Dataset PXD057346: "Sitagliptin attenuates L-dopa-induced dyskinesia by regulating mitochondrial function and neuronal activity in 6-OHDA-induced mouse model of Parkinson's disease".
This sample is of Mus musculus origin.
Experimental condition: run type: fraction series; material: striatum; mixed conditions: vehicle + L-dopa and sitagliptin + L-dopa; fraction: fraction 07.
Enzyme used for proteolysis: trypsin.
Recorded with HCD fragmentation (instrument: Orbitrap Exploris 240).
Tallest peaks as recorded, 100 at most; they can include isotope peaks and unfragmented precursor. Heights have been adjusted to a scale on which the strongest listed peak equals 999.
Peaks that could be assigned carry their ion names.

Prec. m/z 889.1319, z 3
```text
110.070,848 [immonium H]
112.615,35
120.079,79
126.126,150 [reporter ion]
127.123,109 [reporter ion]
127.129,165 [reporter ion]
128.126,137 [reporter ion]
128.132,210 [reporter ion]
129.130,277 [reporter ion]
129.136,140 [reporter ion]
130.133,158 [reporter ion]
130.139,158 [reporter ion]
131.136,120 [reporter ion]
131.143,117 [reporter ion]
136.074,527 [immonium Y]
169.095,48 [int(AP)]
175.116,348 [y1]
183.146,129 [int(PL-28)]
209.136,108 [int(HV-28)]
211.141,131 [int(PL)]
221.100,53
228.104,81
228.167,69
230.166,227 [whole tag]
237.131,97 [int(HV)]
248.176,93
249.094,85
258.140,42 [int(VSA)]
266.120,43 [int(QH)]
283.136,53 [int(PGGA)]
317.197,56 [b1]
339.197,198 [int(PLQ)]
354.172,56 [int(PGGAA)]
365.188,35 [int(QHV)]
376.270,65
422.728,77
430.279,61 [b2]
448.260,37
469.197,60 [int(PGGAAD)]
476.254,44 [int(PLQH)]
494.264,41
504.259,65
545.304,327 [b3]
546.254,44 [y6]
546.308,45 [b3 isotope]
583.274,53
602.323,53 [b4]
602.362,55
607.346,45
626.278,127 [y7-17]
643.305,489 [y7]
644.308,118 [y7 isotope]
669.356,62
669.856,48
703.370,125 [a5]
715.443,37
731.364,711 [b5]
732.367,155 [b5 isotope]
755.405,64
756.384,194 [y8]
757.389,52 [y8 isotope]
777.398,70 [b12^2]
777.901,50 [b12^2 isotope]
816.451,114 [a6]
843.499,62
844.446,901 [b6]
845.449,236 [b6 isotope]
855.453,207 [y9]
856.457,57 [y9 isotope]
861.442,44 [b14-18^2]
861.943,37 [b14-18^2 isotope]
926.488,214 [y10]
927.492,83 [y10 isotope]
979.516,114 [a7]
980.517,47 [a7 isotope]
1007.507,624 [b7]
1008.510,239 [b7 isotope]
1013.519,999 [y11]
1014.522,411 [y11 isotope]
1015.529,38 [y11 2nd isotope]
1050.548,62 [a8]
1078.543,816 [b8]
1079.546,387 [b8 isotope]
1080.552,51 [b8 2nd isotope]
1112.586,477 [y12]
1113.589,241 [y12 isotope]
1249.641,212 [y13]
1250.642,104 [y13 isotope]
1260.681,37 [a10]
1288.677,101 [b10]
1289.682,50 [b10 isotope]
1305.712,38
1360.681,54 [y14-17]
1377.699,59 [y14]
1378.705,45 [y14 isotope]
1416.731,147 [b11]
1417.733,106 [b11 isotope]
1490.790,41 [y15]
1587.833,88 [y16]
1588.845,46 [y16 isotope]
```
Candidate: [TMT6plex]-SIN[Deamidated]GELYAPLQHVSAVLPGGAADR, 99%
Modifications: a TMT 6/10/11-plex tag on the N-terminus and deamidation on N3 | Chemical formula: C115[13C]4H190N31[15N]O37 | Matched intensity: 92% | Cleavages seen: 19 of 23 | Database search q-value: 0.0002 | Protein: Sorting nexin-27 (Snx27, Q3UHD6) | Organism: Mus musculus | Neutral mass: 2664.374 Da | Order not fixed by the main ion series: G19-D23